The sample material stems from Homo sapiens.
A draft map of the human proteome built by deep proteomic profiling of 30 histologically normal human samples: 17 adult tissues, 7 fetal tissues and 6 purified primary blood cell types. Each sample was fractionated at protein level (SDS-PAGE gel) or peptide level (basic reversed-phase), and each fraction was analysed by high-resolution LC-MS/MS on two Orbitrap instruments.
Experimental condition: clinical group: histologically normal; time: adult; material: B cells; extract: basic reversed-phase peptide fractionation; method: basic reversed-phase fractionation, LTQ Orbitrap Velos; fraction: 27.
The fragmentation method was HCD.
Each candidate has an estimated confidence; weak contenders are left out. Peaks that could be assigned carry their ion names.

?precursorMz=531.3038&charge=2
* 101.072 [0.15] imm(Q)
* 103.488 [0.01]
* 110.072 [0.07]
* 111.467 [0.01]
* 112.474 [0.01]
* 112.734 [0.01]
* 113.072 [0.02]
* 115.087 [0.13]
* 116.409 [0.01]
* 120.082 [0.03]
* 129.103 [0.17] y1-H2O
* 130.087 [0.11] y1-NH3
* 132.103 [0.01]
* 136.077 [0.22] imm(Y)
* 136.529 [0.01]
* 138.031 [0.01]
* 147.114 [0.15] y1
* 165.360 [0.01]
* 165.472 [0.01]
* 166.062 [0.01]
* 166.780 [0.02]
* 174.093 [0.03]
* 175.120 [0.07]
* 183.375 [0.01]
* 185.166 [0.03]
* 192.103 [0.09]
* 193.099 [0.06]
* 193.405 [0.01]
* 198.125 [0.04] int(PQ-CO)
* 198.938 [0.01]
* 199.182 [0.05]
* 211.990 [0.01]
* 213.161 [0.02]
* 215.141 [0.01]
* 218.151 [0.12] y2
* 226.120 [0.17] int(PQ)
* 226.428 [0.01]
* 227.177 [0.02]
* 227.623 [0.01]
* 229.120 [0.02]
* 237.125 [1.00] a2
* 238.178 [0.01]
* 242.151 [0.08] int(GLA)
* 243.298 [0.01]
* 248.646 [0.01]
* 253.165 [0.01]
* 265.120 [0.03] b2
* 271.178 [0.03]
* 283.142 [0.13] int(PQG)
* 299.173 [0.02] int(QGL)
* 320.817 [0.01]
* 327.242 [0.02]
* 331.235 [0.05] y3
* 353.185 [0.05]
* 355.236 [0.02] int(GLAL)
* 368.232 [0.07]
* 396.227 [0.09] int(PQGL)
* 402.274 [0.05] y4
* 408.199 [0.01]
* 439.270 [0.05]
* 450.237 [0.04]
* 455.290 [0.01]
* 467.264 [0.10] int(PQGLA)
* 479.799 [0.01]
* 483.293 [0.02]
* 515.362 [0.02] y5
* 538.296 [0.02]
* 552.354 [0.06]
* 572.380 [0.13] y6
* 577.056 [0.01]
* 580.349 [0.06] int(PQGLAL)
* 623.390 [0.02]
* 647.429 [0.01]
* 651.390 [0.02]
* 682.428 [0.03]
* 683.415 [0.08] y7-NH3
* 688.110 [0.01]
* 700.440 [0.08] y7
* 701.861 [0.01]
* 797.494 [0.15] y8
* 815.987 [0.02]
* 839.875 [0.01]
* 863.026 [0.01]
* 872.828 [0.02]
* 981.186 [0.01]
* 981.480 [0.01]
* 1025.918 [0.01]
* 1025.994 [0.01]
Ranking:
1. TYPQGLALAK (0.99)
Mods: none
Backbone bonds with an ion: 8 of 9